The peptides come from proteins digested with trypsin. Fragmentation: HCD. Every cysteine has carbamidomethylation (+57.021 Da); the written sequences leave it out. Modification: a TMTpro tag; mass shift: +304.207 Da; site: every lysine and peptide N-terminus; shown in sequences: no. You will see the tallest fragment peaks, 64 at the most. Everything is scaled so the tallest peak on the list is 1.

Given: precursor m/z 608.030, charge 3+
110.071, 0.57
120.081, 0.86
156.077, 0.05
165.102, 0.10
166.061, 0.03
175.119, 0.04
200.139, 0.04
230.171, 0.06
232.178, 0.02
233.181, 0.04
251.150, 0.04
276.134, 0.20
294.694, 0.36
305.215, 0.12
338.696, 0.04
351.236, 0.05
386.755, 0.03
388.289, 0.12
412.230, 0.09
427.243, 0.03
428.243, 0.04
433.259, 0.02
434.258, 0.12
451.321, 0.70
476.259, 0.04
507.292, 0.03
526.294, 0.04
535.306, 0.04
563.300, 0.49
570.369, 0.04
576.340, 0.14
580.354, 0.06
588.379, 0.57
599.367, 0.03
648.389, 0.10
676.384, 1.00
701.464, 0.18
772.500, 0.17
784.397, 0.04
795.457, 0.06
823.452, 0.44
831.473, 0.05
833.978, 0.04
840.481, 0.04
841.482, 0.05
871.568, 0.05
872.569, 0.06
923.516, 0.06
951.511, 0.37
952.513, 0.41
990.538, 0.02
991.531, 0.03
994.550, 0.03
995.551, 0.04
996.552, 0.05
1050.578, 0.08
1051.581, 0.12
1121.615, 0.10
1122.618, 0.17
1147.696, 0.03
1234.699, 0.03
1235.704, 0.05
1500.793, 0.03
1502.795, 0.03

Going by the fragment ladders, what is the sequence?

The neutral mass of the precursor (m/z 608.030, 3+) is 1821.068 Da.

y series (read from the C-terminus; start 19.018, water plus a proton):
y1 451.321: +432.303 = K(+304.21)
y2 588.379: +137.058 = H
y3 701.464: +113.085 = L/I
y4 772.500: +71.036 = A
y5 871.568: +99.068 = V
Final y -> MH+: 950.51 = an unresolved gap

b series | from N-terminus | start H+ (1.007):
b1 434.258: +433.251 = E with the terminal +304.21
b2 563.300: +129.042 = E
b3 676.384: +113.084 = L/I
b4 823.452: +147.068 = F
b5 951.511: +128.059 = Q
b6 1050.578: +99.067 = V
b7 1121.615: +71.037 = A
b8 1234.699: +113.084 = L/I
Last b ion to MH+ minus water: 569.37 = a gap that could be H + K(+304.21)

EEIFQVALHK matches; calculated mass 1821.065 Da. These steps cannot tell L from I.

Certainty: almost certain
Ion assignments:
ion	m/z
y1	451.321
y2	588.379
y2(2+)	294.694
y3	701.464
y3(2+)	351.236
y4	772.500
y4(2+)	386.755
y5	871.568
b1	434.258
b2	563.300
b3	676.384
b4	823.452
b5	951.511
b6	1050.578
b7	1121.615
b8	1234.699
y2-H2O	570.369
a2	535.306
a3	648.389
a4	795.457
a5	923.516
int(LH)	251.150
int(FQ)	276.134
imm(H)	110.071
imm(F)	120.081
intact tag	305.215
b5 M+1	952.513